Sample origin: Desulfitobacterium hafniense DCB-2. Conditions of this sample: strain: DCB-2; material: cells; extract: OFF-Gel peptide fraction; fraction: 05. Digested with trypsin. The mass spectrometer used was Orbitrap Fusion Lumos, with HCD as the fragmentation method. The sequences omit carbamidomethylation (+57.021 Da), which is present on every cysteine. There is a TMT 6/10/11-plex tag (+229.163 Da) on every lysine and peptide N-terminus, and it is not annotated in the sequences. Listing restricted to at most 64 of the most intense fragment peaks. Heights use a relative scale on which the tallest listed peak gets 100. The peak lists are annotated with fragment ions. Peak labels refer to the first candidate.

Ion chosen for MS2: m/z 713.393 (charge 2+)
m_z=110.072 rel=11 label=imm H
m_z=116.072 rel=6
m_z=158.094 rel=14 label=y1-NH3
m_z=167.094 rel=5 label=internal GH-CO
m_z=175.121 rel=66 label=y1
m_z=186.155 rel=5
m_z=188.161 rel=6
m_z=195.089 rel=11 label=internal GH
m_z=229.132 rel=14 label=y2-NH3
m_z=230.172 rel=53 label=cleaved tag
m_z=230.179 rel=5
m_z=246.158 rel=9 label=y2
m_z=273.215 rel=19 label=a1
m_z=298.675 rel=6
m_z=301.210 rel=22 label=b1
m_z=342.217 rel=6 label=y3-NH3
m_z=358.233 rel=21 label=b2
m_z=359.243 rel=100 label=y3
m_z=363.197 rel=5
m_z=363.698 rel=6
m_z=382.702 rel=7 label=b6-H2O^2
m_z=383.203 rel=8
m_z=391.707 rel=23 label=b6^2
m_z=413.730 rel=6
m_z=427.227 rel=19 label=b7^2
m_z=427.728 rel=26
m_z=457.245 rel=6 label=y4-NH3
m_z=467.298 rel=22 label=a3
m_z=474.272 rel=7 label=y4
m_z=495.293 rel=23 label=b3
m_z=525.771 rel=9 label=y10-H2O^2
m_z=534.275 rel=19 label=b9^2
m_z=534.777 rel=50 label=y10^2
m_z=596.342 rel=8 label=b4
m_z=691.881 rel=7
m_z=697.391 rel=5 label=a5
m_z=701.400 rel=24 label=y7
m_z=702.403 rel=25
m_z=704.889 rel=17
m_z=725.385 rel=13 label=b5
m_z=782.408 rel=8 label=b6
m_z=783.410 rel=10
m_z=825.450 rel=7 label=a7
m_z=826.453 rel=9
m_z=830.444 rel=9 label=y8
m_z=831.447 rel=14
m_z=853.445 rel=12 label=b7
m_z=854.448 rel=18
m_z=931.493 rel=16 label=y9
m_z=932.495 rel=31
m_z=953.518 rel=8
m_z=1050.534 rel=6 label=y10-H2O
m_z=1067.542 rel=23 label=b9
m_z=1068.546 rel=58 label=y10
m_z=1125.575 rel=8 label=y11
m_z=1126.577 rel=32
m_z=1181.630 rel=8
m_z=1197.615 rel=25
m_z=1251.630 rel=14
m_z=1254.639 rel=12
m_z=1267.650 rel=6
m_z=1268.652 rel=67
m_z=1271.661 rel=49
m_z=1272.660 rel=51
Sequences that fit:
1. AGHTEGAVDLAR (confidence 99%)
Modifications: only the fixed ones
Elemental formula: C57[13C]4H101N18[15N]O20
Share of listed intensity explained: 60%
Bonds covered: 11 of 11
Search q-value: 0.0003
Protein match: Riboflavin biosynthesis protein RibBA (ribBA, B8FXB5)
Stretches of unproven order: none